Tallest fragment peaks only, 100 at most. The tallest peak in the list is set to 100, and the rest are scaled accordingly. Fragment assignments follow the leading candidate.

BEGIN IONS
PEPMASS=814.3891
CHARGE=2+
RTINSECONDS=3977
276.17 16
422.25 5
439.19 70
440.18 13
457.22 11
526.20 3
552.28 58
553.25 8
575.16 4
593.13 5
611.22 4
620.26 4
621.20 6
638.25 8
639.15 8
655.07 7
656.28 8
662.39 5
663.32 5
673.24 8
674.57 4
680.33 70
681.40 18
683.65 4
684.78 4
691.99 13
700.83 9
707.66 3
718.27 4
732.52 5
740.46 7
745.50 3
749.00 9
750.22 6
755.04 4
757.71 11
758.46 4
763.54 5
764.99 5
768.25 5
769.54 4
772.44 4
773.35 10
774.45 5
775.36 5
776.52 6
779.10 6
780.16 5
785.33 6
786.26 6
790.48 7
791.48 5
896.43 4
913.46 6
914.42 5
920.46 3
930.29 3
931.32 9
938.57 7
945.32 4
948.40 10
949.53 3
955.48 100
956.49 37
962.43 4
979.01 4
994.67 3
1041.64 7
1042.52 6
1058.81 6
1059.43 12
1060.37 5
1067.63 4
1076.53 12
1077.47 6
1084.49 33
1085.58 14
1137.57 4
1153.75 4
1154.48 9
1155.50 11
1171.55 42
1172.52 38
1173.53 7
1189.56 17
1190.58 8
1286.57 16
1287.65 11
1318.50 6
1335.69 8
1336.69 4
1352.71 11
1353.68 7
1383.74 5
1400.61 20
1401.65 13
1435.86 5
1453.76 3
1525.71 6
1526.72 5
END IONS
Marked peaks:
276.17 y2
439.19 y3
552.28 y4
680.33 y5
955.48 y7
1084.49 y8
1171.55 y9
1286.57 y10
1400.61 y11
700.83 y11++
757.71 y12++
457.22 b4
673.24 b6
948.40 b8
1076.53 b9
1189.56 b10
1352.71 b11
1453.76 b12
422.25 y3-NH3
662.39 y5-H2O
663.32 y5-NH3
790.48 y6-H2O
1154.48 y9-NH3
691.99 y11-H2O++
749.00 y12-H2O++
526.20 b5-H2O
656.28 b6-NH3
930.29 b8-H2O
931.32 b8-NH3
1059.43 b9-NH3
553.25 y4 isotope
681.40 y5 isotope
949.53 b8 isotope
956.49 y7 isotope
1060.37 b9-NH3 isotope
1077.47 b9 isotope
1085.58 y8 isotope
1172.52 y9 isotope
1190.58 b10 isotope
1287.65 y10 isotope
1353.68 b11 isotope
1401.65 y11 isotope
Likeliest peptide: LNNDSEFQQLYTR
How sure: firm, 99%
Molecular formula: C70H106N20O25; Theoretical neutral mass: 1626.7638 Da; Backbone bonds with an ion: 11 of 12; Source protein: ABC transporter ATP binding protein (mhp611, Q5ZZU6); Order not shown by the fragments: F7-Q8

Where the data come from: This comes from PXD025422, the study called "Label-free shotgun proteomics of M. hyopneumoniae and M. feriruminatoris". Species in the dataset: Mesomycoplasma hyopneumoniae 232 and Mycoplasma feriruminatoris. Sample conditions: strain: 232; material: cells; medium: Hayflick medium without glucose with 0.5% sodium pyruvate; time: 48 h growth. Digest: trypsin. The fragmentation method was CID, and the measurements were made on LTQ Orbitrap Velos. Fragment masses are of low resolution, good to about 0.5 m/z.